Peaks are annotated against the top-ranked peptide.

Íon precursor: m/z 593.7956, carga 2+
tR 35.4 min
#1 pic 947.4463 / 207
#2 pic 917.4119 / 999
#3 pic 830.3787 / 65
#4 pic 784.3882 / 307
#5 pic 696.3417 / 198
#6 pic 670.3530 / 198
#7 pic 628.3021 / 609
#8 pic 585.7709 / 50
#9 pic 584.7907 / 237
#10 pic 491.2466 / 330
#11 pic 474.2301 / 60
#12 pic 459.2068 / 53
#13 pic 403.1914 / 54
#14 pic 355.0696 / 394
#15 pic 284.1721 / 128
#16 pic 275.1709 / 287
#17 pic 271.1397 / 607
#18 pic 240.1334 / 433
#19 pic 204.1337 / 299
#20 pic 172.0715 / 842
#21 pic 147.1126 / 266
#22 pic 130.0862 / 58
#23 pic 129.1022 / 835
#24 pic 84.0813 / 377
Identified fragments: {"84.0813": "Imm-K-NH3", "129.1022": "y1-H2O", "130.0862": "y1-NH3", "147.1126": "y1", "204.1337": "y2", "240.1334": "b2", "271.1397": "b5-H2O(2+)", "275.1709": "y3", "403.1914": "b3", "474.2301": "y9(2+)", "491.2466": "y5", "584.7907": "precursor-H2O(2+)", "628.3021": "y6", "696.3417": "b6", "784.3882": "y8", "947.4463": "y9"}
Putative peptide: [Gln->pyro-Glu]-QKYGVHSEAGK, confident, 99%
PTMs: cyclisation to pyroglutamate on the N-terminus
Monoisotopic mass: 1185.5778 Da
Precursor error: -1.0 ppm
Bonds covered: 7 of 10
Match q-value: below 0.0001
Taxon: Pseudomonas putida
Residues the ladder does not order: Q1-K2, G4-V5, S7-E8

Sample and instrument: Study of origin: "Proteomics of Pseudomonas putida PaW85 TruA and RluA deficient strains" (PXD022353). Organism(s): Pseudomonas putida KT2440. Proteins were subjected to digestion with trypsin. Mass spectrometer used: LTQ Orbitrap XL.